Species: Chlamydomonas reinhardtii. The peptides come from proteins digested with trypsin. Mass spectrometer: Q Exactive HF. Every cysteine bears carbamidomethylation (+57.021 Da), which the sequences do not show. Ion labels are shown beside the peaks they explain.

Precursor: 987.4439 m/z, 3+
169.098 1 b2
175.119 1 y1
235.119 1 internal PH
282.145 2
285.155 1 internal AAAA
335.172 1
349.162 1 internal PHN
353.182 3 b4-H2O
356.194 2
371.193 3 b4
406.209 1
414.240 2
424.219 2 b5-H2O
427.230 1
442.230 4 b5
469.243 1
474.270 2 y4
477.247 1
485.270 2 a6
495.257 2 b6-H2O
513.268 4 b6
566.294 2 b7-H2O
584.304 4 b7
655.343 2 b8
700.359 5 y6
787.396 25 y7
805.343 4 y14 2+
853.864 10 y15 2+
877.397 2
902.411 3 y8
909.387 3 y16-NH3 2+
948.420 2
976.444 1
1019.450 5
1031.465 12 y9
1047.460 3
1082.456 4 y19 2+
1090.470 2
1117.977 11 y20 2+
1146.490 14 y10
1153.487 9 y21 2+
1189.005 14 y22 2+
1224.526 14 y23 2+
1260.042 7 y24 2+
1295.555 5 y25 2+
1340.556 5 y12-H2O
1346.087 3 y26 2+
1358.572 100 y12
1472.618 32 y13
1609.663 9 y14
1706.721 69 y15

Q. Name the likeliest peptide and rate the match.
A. APTTAAAAAAAEEQPHNPDDEDSPEALDR (99%)